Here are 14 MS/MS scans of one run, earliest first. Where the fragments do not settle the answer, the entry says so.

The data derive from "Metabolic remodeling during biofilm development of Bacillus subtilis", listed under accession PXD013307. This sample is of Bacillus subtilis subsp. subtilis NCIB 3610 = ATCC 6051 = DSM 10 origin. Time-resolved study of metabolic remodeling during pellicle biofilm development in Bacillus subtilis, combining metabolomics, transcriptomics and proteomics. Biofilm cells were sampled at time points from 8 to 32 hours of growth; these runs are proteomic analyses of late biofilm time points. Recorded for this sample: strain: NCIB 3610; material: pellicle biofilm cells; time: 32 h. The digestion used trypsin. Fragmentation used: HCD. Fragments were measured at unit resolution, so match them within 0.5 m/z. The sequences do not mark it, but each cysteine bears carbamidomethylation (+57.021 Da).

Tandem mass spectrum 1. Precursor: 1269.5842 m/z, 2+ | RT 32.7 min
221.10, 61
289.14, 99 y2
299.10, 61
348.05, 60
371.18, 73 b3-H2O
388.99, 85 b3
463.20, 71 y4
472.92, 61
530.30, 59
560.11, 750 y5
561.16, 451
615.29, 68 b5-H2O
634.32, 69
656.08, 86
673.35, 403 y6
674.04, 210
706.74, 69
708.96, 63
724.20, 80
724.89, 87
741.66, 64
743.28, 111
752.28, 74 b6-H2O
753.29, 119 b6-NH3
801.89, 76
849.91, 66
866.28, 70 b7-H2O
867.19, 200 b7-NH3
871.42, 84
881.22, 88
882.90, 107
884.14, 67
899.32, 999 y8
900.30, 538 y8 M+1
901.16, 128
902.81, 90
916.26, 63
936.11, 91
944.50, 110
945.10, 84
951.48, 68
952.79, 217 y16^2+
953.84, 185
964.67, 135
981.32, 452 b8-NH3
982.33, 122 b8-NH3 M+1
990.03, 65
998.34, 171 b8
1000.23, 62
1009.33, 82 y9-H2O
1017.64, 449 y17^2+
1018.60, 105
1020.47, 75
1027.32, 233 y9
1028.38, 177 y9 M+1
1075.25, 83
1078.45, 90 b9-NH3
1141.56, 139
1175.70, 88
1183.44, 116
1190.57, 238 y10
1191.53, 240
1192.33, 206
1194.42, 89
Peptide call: QFLDEHNNPDHYQPELPSSNR at M+1 [high]

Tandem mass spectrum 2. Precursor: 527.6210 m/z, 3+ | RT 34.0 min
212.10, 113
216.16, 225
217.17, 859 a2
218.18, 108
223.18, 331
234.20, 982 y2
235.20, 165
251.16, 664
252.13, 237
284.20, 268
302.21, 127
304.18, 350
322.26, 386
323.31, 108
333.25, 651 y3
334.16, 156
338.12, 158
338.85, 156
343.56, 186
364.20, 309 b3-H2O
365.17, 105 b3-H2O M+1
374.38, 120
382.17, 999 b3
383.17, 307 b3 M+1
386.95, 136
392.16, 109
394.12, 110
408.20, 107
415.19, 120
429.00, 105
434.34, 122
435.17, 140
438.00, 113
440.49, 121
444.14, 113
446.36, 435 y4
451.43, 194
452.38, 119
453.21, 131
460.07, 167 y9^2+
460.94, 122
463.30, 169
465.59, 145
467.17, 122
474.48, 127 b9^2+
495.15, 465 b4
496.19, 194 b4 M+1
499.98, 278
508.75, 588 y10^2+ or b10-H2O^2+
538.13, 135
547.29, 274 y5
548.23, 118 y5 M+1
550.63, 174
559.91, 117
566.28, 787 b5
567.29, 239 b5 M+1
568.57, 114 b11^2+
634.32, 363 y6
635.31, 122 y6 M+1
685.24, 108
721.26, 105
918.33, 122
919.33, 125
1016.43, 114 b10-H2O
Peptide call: MIHLAPNT[Dehydrated]SSTIVSK [low]; or MIHLAPNTS[Dehydrated]STIVSK [very low]

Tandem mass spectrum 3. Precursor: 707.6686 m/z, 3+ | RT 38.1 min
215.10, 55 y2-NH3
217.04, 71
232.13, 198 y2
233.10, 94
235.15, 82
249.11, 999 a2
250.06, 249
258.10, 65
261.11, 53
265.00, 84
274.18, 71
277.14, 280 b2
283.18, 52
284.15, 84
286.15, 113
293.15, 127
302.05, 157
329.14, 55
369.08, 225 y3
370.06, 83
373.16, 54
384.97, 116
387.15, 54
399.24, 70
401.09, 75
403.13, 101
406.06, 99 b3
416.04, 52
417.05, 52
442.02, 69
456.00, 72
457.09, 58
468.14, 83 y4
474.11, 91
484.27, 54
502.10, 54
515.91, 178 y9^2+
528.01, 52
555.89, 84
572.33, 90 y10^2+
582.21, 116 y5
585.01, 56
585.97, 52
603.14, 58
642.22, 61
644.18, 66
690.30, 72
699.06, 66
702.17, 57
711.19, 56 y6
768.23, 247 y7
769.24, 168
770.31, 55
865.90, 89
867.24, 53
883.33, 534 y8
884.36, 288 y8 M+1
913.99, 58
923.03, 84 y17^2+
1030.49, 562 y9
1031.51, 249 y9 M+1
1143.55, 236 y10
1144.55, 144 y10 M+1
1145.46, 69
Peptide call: LYEATDGEVLFN[Deamidated]GENVHGR [fairly high]

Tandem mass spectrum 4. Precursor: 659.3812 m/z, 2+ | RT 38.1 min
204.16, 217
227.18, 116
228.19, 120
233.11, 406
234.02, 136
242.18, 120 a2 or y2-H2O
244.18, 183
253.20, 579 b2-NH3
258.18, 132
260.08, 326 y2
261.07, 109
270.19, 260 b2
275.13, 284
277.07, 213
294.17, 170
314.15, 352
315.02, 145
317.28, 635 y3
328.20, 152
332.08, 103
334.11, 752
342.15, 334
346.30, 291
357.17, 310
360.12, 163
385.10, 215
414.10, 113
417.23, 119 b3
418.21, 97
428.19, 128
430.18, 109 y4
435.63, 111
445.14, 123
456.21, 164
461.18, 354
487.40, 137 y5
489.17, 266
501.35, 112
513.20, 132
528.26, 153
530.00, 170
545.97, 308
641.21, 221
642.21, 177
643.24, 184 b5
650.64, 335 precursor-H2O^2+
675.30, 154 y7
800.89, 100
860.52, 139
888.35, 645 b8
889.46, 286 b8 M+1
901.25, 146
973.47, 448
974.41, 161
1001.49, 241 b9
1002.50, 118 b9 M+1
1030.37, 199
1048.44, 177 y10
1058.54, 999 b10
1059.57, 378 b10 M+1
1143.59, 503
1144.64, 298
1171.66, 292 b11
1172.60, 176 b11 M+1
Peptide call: IRFPETSGIGIK [high]

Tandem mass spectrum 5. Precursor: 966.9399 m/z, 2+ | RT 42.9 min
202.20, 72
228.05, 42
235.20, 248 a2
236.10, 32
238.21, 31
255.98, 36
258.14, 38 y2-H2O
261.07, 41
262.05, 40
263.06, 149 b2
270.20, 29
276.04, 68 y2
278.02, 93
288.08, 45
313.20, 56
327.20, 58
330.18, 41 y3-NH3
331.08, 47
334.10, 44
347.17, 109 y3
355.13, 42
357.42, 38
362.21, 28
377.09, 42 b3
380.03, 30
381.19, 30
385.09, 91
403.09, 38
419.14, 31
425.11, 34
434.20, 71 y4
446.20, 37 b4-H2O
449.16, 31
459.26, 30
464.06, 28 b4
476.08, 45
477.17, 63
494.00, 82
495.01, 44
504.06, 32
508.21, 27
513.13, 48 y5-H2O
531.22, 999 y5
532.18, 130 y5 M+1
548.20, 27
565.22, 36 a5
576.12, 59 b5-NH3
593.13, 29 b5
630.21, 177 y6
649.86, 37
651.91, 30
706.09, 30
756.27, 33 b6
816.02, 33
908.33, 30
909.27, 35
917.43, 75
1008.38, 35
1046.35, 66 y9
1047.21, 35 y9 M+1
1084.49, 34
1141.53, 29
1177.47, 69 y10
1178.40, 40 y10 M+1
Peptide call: VYNSEYMETWVPSAEK [high]

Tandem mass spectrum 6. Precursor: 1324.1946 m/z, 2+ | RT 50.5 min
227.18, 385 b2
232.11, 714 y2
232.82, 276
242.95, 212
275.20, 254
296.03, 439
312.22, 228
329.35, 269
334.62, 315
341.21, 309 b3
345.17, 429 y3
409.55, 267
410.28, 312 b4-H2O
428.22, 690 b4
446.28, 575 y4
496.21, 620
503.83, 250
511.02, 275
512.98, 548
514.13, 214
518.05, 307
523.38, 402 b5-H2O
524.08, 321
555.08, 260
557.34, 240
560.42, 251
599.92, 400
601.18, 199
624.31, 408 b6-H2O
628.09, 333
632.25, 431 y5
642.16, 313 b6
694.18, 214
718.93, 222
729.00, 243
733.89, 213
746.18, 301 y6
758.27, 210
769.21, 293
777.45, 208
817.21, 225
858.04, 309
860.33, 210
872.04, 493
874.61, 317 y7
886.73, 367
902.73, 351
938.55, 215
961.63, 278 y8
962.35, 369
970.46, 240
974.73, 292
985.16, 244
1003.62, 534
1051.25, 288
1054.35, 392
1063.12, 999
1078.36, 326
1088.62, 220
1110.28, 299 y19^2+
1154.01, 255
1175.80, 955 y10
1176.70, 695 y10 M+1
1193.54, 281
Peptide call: LLNSLTDESLKQEITSQNWTLGR at M+1 [medium]; or LLNSLTDESLKQEITSQN[Deamidated]WTLGR [very low]; or LLNSLTDESLKQEITSQ[Deamidated]NWTLGR [very low]

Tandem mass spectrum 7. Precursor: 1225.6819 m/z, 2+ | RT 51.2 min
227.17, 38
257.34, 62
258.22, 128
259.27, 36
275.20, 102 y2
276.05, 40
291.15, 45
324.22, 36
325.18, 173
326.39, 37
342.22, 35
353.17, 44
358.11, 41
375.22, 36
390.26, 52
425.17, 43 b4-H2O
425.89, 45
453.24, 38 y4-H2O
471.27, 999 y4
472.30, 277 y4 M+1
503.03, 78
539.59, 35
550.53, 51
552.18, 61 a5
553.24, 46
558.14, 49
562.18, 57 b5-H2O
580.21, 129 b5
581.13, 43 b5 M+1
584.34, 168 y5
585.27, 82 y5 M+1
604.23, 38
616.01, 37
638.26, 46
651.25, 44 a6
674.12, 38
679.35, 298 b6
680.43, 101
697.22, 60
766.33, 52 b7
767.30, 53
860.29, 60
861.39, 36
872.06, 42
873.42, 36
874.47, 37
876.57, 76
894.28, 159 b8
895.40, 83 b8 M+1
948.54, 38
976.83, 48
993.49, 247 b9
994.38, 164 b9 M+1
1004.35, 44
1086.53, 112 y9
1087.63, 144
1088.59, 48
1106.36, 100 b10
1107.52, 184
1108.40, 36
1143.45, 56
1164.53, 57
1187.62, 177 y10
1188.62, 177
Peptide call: NIQSHVSQVIGVTPEYLLPVQK at M+1 [high]

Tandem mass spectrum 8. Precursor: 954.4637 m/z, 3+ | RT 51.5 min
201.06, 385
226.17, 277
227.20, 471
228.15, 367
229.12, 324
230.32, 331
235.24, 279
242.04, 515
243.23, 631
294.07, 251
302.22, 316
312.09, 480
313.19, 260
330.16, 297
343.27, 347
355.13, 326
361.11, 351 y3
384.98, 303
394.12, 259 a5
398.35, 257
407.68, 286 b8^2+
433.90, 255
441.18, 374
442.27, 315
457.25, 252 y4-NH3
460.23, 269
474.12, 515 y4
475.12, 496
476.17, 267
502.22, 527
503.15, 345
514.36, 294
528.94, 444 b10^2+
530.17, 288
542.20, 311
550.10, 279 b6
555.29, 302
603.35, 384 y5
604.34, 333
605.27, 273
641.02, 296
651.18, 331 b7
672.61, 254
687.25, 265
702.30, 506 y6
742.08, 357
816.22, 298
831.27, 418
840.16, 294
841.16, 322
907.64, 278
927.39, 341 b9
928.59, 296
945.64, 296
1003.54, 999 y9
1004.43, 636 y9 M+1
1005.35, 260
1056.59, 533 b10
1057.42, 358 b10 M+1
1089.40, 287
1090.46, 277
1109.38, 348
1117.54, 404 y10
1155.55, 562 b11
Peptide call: GGHGLQTYLEVVQNSCNPGFVELGER at M+1 [fairly high]

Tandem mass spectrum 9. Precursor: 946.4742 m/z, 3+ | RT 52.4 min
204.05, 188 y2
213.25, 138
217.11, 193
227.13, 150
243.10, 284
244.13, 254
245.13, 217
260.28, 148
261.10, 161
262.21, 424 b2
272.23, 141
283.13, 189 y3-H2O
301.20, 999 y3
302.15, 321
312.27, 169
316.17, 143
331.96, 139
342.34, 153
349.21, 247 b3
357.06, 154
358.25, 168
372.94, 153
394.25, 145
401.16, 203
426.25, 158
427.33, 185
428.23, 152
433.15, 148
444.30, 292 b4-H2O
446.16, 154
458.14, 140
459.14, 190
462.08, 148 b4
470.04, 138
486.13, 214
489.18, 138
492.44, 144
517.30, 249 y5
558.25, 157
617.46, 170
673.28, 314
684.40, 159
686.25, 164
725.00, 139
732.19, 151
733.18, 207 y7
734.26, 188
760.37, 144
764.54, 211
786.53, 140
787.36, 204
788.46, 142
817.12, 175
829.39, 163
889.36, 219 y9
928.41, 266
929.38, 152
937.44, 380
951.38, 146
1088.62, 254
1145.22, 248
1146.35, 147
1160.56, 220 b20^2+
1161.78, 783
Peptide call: M[Oxidation]NSLSLPHRYPFLFIDGVTDSEPGK at M+1 [fairly high]

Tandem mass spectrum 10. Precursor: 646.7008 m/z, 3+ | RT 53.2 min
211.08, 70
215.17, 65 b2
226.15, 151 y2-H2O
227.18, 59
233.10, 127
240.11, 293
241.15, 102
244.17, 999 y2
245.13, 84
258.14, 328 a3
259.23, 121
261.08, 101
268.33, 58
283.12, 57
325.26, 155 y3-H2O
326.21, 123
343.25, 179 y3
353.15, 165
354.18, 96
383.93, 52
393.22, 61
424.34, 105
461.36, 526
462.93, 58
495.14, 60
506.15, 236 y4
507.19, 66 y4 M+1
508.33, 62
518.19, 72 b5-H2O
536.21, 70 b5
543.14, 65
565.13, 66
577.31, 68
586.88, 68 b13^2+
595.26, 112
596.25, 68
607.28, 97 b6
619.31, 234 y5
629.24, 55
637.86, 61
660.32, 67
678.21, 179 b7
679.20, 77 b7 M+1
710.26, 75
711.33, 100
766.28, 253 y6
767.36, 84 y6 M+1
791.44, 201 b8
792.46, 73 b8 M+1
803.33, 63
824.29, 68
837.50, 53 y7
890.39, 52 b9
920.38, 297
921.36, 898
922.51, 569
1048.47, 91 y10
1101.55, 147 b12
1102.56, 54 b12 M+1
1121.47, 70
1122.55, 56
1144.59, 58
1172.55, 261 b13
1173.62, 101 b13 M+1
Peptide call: LTALHAALVN[Ammonia-loss]GGAFLYVPK [medium]

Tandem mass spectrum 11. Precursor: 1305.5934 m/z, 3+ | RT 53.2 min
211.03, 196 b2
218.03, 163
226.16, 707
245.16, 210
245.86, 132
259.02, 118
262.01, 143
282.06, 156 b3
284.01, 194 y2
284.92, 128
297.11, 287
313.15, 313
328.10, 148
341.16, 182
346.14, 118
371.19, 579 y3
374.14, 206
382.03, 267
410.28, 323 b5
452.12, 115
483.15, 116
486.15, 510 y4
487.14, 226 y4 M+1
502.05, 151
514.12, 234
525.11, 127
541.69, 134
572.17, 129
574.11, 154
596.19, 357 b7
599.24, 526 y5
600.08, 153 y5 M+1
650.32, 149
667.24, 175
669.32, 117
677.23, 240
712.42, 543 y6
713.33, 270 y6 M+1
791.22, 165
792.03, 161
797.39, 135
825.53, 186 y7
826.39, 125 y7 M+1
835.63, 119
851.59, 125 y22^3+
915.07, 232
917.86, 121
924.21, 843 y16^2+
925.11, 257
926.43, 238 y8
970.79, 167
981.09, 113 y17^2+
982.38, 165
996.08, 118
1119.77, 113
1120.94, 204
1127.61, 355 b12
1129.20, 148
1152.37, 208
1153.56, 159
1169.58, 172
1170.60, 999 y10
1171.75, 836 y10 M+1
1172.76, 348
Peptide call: LPAGAGEGEESESFADEEM[Oxidation]NPQSSNYPFTILLDSHK at M+2 [fairly high]

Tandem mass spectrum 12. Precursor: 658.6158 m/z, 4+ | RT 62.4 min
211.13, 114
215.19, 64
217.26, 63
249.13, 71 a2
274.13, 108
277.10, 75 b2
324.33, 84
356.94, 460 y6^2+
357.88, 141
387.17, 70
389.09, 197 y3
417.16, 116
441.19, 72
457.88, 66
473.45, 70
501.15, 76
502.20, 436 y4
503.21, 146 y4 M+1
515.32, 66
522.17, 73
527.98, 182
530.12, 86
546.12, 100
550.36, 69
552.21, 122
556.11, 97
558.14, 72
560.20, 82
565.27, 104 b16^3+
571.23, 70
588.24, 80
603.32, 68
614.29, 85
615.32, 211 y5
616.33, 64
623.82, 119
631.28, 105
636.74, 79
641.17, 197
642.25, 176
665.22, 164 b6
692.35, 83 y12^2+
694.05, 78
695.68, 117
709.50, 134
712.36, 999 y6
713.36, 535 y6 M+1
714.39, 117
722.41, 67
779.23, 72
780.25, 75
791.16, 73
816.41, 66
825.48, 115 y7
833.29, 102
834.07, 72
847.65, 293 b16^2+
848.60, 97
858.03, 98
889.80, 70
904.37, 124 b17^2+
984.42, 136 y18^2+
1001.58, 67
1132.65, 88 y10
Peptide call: LYS[Dehydrated]GFDPTADSLHIGHLLPILTLR [low]; or LYSGFD[Dehydrated]PTADSLHIGHLLPILTLR [very low]; or LYSGFDPTADS[Dehydrated]LHIGHLLPILTLR [very low]; or LYSGFDPTAD[Dehydrated]SLHIGHLLPILTLR [very low]

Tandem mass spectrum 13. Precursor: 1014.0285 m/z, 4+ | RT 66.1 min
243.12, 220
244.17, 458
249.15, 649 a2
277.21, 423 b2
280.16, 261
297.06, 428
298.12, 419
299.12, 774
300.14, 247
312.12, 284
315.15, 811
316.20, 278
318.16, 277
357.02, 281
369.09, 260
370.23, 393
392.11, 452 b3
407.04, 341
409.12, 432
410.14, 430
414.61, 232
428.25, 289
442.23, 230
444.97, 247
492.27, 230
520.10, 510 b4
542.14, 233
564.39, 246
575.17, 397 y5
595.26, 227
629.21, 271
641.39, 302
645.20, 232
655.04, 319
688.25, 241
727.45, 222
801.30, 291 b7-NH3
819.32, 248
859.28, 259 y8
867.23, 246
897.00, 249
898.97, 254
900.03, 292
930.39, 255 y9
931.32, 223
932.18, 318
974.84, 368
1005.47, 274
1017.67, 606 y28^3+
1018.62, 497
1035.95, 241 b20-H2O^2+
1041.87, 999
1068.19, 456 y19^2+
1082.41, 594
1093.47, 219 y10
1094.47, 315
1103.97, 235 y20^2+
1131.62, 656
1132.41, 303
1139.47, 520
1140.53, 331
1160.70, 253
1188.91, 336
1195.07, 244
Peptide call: IYDQLNAIAPTVFAESLAGNWKDNLTLYANAVNKADK at M+1 [medium]; or IYDQLN[Deamidated]AIAPTVFAESLAGNWKDNLTLYANAVNKADK [very low]; or IYDQLNAIAPTVFAESLAGN[Deamidated]WKDNLTLYANAVNKADK [very low]

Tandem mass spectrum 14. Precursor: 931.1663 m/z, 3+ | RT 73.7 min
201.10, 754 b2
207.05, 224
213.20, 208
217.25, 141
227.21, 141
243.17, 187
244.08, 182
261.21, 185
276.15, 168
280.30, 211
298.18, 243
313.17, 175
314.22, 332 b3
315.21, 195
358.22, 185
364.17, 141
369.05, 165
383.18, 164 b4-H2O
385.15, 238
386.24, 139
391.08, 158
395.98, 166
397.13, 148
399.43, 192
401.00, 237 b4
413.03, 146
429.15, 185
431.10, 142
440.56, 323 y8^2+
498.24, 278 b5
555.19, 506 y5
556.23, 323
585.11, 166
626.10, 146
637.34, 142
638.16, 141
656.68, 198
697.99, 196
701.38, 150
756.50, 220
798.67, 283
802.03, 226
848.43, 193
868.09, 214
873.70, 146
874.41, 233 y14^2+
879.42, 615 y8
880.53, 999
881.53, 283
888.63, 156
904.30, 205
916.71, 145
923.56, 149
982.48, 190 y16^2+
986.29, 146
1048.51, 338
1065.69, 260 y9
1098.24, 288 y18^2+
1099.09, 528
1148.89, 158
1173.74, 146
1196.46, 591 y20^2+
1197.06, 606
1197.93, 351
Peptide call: SIISPVTMSEFLEEYWPVKPLVAR [high]